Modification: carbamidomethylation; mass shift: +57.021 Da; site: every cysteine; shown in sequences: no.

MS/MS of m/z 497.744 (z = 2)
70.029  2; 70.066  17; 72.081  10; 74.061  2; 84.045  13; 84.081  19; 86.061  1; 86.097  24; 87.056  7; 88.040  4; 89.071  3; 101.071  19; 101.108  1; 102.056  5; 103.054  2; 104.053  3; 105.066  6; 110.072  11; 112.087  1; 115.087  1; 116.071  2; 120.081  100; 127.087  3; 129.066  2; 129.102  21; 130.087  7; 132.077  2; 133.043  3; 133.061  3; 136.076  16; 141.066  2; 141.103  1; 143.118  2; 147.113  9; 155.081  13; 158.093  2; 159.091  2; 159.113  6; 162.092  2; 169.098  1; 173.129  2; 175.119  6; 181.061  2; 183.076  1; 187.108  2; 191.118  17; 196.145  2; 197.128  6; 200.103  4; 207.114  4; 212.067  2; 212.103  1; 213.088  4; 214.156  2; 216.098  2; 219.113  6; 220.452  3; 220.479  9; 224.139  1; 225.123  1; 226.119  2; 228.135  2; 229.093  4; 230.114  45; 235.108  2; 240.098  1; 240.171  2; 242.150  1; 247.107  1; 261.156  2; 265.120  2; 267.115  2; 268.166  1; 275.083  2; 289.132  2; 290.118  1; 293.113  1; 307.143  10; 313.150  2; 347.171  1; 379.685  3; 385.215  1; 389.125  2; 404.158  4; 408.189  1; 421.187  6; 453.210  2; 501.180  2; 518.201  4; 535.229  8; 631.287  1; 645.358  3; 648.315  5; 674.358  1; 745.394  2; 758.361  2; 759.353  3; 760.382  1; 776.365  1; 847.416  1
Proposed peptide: FAQLNNCK (confident, 99%)
Modifications: only the fixed ones
Calculated mass: 993.4702 Da
Explained intensity: 52%
From protein: Proliferation-associated protein 2g4, putative (PF3D7_1428300, Q8ILI2)
Ion assignments: 120.081 = immonium F | 86.097 = immonium L/I | 129.102 = y1-H2O | 101.071 = immonium Q | 84.081 = immonium K-NH3 | 191.118 = a2 | 84.045 = immonium Q-NH3 | 307.143 = y2 | 147.113 = y1 | 535.229 = y4 | 87.056 = immonium N | 130.087 = y1-NH3 | 421.187 = y3 | 219.113 = b2 | 648.315 = y5 | 518.201 = y4-NH3 | 404.158 = y3-NH3 | 759.353 = y6-NH3 | 133.043 = immonium C(cam) | 289.132 = y2-H2O | 389.125 = int. NNC | 101.108 = immonium K | 347.171 = b3 | 631.287 = y5-NH3 | 847.416 = y7 | 290.118 = y2-NH3 | 776.365 = y6

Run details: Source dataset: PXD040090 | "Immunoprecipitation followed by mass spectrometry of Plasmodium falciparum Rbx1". Derived from Plasmodium falciparum 3D7. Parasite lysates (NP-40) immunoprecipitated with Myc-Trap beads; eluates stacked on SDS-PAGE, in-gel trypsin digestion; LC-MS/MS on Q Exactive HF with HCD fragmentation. Sample conditions: genotype: episomal PfRbx1-myc expression; treatment: Myc-Trap immunoprecipitation; extract: anti-Myc immunoprecipitate eluate. The peptides come from proteins digested with trypsin. Instrument used: Q Exactive HF. Fragmentation used: HCD.